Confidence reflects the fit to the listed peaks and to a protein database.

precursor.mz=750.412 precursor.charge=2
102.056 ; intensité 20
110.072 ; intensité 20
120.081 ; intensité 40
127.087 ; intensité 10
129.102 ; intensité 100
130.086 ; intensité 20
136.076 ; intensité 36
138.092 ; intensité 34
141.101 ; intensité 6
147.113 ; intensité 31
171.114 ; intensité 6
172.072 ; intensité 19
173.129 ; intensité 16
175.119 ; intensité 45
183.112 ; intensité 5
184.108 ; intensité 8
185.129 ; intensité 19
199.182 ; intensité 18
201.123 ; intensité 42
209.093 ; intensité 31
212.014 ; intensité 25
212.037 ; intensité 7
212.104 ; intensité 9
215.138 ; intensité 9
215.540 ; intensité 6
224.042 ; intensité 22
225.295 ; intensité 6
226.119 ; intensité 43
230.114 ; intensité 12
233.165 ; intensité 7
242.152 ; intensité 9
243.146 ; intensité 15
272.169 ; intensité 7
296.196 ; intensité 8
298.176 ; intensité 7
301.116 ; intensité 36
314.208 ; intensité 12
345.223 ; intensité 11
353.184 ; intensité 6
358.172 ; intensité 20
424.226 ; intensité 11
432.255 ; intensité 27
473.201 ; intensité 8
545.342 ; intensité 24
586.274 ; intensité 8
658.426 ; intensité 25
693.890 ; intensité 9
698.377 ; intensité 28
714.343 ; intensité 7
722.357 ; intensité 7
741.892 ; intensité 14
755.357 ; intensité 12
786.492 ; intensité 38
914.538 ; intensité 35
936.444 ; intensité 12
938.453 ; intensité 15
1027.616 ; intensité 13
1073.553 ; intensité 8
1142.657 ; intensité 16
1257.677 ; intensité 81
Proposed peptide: NKDDLQQIISAVR
Assignment confidence: 0.99
Elemental formula: C63H110N20O22 | Matched intensity: 39% | Cleavages seen: 10 of 12 | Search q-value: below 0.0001 | Measured neutral mass: 1498.809 Da | Residues whose order the peaks leave open: N1-K2, A11-V12
Peak identities:
1257.677	y11
175.119	y1
226.119	b2-NH3
786.492	y7
914.538	y8
432.255	y4
658.426	y6
545.342	y5
358.172	b3
1142.657	y10
243.146	b2
938.453	b8-NH3
741.892	precursor-NH3^2
1027.616	y9
314.208	int IIS
345.223	y3
586.274	b5
296.196	int IIS-H2O
473.201	b4
714.343	b6

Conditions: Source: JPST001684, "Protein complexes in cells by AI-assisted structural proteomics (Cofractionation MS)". The sample was prepared from Bacillus subtilis subsp. subtilis str. 168. Sample details: strain: 168. Digested with trypsin. Instrument used: Q Exactive.